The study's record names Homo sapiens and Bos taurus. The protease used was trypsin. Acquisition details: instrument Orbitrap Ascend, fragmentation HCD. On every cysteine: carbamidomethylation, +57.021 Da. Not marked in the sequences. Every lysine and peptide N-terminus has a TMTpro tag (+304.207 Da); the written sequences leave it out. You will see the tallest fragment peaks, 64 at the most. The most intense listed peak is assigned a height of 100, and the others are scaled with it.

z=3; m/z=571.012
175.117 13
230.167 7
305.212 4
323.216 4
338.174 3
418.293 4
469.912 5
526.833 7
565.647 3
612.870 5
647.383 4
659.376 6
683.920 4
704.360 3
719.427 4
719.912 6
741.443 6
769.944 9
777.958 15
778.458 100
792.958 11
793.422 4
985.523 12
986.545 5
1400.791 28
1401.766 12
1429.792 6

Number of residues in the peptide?
Residue count: 11.

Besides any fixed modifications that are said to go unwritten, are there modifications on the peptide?
None.

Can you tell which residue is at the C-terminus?
Arginine, R.

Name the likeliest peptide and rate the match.
LKSDTAAAAVR (0.99)

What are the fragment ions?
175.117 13 y1+
230.167 7 ?
305.212 4 whole tag
323.216 4 ?
338.174 3 ?
418.293 4 b1+
469.912 5 ?
526.833 7 b4++
565.647 3 ?
612.870 5 b6++
647.383 4 y10++
659.376 6 y7+
683.920 4 b8++
704.360 3 ?
719.427 4 b9++
719.912 6 ?
741.443 6 ?
769.944 9 ?
777.958 15 ?
778.458 100 ?
792.958 11 ?
793.422 4 ?
985.523 12 ?
986.545 5 ?
1400.791 28 ?
1401.766 12 ?
1429.792 6 ?

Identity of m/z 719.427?
That's b9++ at m/z 719.427, in other words the first 9 residues (LKSDTAAAA), charge 2+.

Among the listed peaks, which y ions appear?
y1, y7 and y10.

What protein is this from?
Ubiquitin-like modifier-activating enzyme 1 (UBA1, P22314, Homo sapiens), residues 527 to 537 (shared; other genes: 1).